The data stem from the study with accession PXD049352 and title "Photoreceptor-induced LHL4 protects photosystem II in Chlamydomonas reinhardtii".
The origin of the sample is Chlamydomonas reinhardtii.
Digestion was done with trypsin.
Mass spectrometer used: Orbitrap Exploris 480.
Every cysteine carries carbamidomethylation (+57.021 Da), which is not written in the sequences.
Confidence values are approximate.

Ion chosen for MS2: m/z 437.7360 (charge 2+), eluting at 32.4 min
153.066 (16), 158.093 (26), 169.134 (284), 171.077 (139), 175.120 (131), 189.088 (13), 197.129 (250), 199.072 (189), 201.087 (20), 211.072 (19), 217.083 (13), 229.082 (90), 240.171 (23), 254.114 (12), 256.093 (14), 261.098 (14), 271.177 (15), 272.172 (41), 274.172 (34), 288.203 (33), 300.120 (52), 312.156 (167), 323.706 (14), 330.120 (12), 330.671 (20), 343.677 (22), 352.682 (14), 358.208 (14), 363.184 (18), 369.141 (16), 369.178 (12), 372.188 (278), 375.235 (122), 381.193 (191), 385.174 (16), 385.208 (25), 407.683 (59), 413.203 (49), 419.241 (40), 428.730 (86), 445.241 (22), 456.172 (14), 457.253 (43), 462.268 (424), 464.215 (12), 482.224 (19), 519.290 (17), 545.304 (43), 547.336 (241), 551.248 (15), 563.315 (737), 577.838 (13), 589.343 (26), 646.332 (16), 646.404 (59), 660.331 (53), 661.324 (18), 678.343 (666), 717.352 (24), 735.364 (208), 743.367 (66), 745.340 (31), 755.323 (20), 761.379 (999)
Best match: (+26.02)-LGDTSSLR 75%; another sequence or form 25%
Annotation:
153.066 (16) [unassigned], 158.093 (26) [y1-NH3+], 169.134 (284) [a2+], 171.077 (139) [internal TS-H2O], 175.120 (131) [y1+], 189.088 (13) [internal TS], 197.129 (250) [b2+], 199.072 (189) [internal DT-H2O], 201.087 (20) [unassigned], 211.072 (19) [unassigned], 217.083 (13) [internal DT], 229.082 (90) [unassigned], 240.171 (23) [unassigned], 254.114 (12) [unassigned], 256.093 (14) [unassigned], 261.098 (14) [unassigned], 271.177 (15) [y2-NH3+], 272.172 (41) [unassigned], 274.172 (34) [unassigned], 288.203 (33) [y2+], 300.120 (52) [unassigned], 312.156 (167) [b3+], 323.706 (14) [unassigned], 330.120 (12) [unassigned], 330.671 (20) [y6-H2O++], 343.677 (22) [unassigned], 352.682 (14) [unassigned], 358.208 (14) [y3-NH3+], 363.184 (18) [unassigned], 369.141 (16) [unassigned], 369.178 (12) [unassigned], 372.188 (278) [unassigned], 375.235 (122) [y3+], 381.193 (191) [unassigned], 385.174 (16) [unassigned], 385.208 (25) [a4+], 407.683 (59) [unassigned], 413.203 (49) [b4+], 419.241 (40) [unassigned], 428.730 (86) [parent-H2O++], 445.241 (22) [y4-NH3+], 456.172 (14) [unassigned], 457.253 (43) [unassigned], 462.268 (424) [y4+], 464.215 (12) [unassigned], 482.224 (19) [b5-H2O+], 519.290 (17) [unassigned], 545.304 (43) [y5-H2O+], 547.336 (241) [unassigned], 551.248 (15) [unassigned], 563.315 (737) [y5+], 577.838 (13) [unassigned], 589.343 (26) [unassigned], 646.332 (16) [unassigned], 646.404 (59) [unassigned], 660.331 (53) [y6-H2O+], 661.324 (18) [unassigned], 678.343 (666) [y6+], 717.352 (24) [y7-H2O+], 735.364 (208) [y7+], 743.367 (66) [unassigned], 745.340 (31) [unassigned], 755.323 (20) [unassigned], 761.379 (999) [unassigned]